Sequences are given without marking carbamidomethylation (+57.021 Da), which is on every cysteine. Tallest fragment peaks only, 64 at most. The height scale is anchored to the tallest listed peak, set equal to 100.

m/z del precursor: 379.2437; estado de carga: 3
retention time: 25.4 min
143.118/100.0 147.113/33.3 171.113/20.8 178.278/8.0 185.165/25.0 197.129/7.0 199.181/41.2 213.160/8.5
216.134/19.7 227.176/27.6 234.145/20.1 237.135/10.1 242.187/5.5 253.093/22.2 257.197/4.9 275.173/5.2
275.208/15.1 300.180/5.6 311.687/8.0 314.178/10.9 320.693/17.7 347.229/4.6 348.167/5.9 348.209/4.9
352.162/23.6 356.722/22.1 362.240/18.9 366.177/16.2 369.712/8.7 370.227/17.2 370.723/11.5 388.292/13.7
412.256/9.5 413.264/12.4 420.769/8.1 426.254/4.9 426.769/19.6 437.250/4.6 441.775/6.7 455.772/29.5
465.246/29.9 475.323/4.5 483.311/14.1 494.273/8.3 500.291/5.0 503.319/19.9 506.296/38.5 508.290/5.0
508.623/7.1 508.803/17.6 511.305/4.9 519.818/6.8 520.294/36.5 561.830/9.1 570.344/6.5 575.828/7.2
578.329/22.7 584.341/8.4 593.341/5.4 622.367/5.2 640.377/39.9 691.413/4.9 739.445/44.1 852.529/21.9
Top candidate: AVILVHDIKK [almost certain, 99%]
Chemical formula: C53H94N14O13 | Explained intensity: 46% | Cleavages seen: 8 of 9 | Residues the ladder does not order: A1-V2
Assignments: {"147.11": "y(1)", "275.21": "y(2)", "388.29": "y(3)", "503.32": "y(4)", "640.38": "y(5)", "320.69": "y(5)^2", "739.45": "y(6)", "370.23": "y(6)^2", "852.53": "y(7)", "426.77": "y(7)^2", "483.31": "y(8)^2", "171.11": "b(2)", "257.20": "y(2)-H2O", "622.37": "y(5)-H2O", "311.69": "y(5)-H2O^2", "143.12": "a(2)", "352.16": "internal VHD", "366.18": "internal HDI", "465.25": "internal LVHD", "494.27": "internal HDIK"}

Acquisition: Organisms in this study: Homo sapiens and Mus musculus. Experimental condition: genotype: JMJD5 wild type. Digestion of the proteins employed trypsin. For these measurements the instrument was Orbitrap Fusion Lumos and fragmentation was done by HCD.